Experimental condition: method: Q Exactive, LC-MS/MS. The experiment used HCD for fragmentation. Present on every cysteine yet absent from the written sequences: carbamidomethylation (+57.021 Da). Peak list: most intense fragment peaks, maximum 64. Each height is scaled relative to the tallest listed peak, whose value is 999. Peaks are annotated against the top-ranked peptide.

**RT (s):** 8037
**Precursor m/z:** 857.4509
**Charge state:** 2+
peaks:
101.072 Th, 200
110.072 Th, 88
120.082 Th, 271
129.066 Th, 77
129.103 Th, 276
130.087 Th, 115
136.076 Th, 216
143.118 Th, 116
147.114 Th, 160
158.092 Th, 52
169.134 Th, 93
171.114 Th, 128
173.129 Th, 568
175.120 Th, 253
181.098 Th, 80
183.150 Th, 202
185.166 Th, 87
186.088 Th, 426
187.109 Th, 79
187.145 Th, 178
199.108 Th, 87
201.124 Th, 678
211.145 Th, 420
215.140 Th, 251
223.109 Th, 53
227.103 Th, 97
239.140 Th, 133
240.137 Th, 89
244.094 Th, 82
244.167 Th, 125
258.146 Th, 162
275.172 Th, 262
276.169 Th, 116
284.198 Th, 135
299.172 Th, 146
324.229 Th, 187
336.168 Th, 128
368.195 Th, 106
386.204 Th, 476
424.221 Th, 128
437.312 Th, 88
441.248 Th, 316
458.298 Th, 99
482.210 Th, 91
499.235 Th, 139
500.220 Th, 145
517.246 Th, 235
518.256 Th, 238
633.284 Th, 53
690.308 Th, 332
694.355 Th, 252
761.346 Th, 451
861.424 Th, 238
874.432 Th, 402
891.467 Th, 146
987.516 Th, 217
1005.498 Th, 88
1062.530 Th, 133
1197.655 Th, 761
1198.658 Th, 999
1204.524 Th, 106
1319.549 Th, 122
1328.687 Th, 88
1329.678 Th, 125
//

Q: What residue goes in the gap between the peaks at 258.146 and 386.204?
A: The spacing of 128.058 matches glutamine (Q), whose residue mass is 128.059.

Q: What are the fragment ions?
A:
- y11+ M+1, 1198.658
- y11+, 1197.655
- b2+, 201.124
- a2+, 173.129
- b4+, 386.204
- y7+, 761.346
- internal GQ, 186.088
- internal PI, 211.145
- y8+, 874.432
- y6+, 690.308
- y1-H2O+, 129.103
- y2+, 275.172
- y4+, 518.256
- b5+, 517.246
- y9+, 987.516
- internal PI-CO, 183.150
- imm(Q), 101.072
- internal PII, 324.229
- b3+, 258.146
- y1+, 147.114
- internal LGQ, 299.172
- b5-NH3+, 500.220
- b5-H2O+, 499.235
- internal LG, 171.114
- internal LG-CO, 143.118
- y1-NH3+, 130.087
- b4-H2O+, 368.195
- b3-H2O+, 240.137
- internal PIII, 437.312
- y12+, 1328.687
- internal DQ, 244.094
- internal AG, 129.066
- y5+, 633.284
- internal GQ-CO, 158.092

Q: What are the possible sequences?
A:
* SLGQMPIIIAGN(deam)DQQK (90%)
* SLGQMPIIIAGNDQ(deam)QK (5%)

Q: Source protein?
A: Medium-chain specific acyl-CoA dehydrogenase, mitochondrial (ACADM, P11310), residues 127 to 142.

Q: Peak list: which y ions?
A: y1, y2, y4, y5, y6, y7, y8, y9, y11 and y12.

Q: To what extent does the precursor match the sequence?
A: Theory gives m/z 857.4456; the error is then +6.1 ppm.

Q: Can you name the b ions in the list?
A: b2, b3, b4 and b5.